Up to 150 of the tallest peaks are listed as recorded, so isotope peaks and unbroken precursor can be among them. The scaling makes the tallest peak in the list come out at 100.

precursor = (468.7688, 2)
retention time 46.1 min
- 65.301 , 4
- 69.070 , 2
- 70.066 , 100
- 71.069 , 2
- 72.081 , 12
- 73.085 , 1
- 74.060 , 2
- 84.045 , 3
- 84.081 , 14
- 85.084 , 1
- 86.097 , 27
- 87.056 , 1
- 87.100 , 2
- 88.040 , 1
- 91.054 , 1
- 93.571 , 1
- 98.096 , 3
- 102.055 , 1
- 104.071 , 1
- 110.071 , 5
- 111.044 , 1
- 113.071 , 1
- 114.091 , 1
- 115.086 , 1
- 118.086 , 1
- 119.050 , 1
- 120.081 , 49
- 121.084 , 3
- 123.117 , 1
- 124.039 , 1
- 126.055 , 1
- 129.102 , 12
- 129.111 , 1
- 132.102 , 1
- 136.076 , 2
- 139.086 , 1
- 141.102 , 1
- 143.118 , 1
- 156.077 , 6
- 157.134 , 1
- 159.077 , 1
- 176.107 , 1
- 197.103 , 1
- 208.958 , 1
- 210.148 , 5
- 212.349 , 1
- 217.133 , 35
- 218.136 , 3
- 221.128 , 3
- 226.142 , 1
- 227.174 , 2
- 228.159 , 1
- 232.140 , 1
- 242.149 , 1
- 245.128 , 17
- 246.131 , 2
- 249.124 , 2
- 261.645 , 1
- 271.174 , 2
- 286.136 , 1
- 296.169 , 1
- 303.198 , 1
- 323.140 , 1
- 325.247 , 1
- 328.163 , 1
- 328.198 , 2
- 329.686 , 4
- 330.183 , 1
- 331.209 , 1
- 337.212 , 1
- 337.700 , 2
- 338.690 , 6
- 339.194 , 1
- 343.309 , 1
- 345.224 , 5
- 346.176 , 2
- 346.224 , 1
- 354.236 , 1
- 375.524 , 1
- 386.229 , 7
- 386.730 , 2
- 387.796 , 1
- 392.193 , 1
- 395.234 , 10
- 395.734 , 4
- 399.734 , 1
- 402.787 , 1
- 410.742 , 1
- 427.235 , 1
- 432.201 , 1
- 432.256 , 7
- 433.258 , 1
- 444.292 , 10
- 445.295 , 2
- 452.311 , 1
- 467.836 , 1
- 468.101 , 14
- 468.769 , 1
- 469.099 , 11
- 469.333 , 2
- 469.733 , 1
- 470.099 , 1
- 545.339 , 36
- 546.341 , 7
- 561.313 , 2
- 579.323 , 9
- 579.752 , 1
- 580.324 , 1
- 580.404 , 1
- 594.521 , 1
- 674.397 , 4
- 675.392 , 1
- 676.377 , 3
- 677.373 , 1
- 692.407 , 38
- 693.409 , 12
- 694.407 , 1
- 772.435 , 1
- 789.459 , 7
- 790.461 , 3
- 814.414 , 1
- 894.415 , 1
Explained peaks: 132.10 y1 | 345.22 y3 | 444.29 y4 | 545.34 y5 | 692.41 y6 | 789.46 y7 | 395.23 y7^2 | 245.13 b2 | 392.19 b3 | 114.09 y1-H2O | 271.17 y2-NH3 | 328.20 y3-NH3 | 674.40 y6-H2O | 337.70 y6-H2O^2 | 772.44 y7-NH3 | 386.23 y7-H2O^2 | 217.13 a2 | 468.77 p^2 | 221.13 int(FT-CO) | 249.12 int(FT) | 328.16 int(PFT-H2O) | 346.18 int(PFT) | 70.07 immonium P | 72.08 immonium V | 74.06 immonium T | 86.10 immonium L/I | 120.08 immonium F | 71.07 immonium P 13C | 73.09 immonium V 13C | 87.10 immonium L/I 13C | 121.08 immonium F 13C | 218.14 a2 13C | 246.13 b2 13C | 346.22 y3 13C | 386.73 y7-H2O^2 13C | 395.73 y7^2 13C | 445.30 y4 13C | 546.34 y5 13C | 693.41 y6 13C | 694.41 y6 13C2 | 790.46 y7 13C
Match: FPFTVGRI, probability 99%
PTMs: none
Monoisotopic mass: 935.5229 Da
Precursor mass error: +0.2 ppm
Bonds covered: 6 of 7
Source protein: 2-amino-3-carboxymuconate-6-semialdehyde decarboxylase (ACMSD, Q8TDX5)
Residues: 229-236
Observed mass: 935.523 Da
Stretches of unproven order: G6-R7

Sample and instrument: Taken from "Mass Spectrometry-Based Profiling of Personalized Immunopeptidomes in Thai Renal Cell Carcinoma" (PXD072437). The sample is from Homo sapiens. Immunopeptidomes of renal cell carcinoma tumours from 13 patients were profiled to find tumour-specific HLA class I ligands and neoantigens. Patient exome sequencing gave personalised protein databases. Peptides were identified by database search and de novo sequencing, and each tumour's peptides were fractionated and run as a fraction series. Conditions of this sample: material: kidney tumour tissue; clinical group: renal cell carcinoma; extract: HLA class I immunopeptides (W6/32 immunoprecipitation); fraction: 7. Take into account that no protease digestion was applied to these peptides. MS instrument: Q Exactive HF.